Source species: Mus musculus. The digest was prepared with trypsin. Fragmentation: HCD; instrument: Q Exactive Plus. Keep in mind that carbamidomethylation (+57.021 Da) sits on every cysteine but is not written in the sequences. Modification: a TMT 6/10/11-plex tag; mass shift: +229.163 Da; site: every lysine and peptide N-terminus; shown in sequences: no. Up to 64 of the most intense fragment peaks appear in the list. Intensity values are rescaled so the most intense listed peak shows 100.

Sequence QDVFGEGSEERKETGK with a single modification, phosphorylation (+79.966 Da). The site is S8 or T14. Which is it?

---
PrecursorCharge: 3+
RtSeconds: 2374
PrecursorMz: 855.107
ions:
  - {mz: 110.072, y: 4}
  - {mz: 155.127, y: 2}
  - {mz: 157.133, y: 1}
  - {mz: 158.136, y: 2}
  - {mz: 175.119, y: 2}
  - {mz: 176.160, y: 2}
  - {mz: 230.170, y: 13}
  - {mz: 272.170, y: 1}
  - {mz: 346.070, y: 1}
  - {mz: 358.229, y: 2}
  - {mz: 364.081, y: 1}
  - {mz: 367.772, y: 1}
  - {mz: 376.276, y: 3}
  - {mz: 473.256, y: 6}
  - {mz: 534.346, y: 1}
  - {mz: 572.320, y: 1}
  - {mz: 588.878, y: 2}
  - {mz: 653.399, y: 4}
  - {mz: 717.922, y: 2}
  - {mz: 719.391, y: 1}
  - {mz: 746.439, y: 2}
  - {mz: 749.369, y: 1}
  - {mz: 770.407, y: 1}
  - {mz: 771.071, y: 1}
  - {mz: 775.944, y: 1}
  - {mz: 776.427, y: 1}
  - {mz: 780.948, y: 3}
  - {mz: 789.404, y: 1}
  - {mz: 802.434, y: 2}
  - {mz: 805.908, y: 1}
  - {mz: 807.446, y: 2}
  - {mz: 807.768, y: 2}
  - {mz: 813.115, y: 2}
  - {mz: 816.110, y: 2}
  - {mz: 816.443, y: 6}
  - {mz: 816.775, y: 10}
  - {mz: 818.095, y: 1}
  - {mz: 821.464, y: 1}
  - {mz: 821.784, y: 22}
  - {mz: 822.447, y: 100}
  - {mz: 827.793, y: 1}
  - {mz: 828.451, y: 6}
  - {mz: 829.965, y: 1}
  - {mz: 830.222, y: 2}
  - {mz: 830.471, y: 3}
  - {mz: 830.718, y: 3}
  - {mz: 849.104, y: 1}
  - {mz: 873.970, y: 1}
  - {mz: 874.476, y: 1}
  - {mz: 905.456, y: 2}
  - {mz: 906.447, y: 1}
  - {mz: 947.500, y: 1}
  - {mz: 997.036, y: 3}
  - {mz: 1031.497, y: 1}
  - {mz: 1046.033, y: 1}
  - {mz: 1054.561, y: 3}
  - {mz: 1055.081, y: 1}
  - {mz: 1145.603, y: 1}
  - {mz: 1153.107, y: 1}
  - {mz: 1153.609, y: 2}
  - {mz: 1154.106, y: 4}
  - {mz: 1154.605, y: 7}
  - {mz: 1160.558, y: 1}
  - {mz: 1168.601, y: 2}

On the basis of y(6)++ at 588.878, y(7)++ at 653.399 and y(8)++ at 717.922, the site that fits is S8, not T14. Answer: S8 (QDVFGEGS[Phospho]EERKETGK).

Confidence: 0.99
Peak identities:
- 230.170: cleaved tag
- 358.229: b(1)
- 376.276: y(1)
- 473.256: b(2)
- 534.346: y(3)
- 572.320: b(3)
- 588.878: y(6)++
- 653.399: y(7)++
- 717.922: y(8)++
- 719.391: b(4)
- 780.948: y(10)-H3PO4++
- 822.447: prec-H3PO4+++
- 849.104: prec-H2O+++
- 873.970: y(12)-H3PO4++
- 874.476: y(12)-H3PO4++ iso1
- 905.456: b(6)
- 947.500: y(13)-H3PO4++
- 997.036: y(14)-H3PO4++
- 1031.497: b(8)-H3PO4
- 1046.033: y(14)++
- 1054.561: y(15)-H3PO4++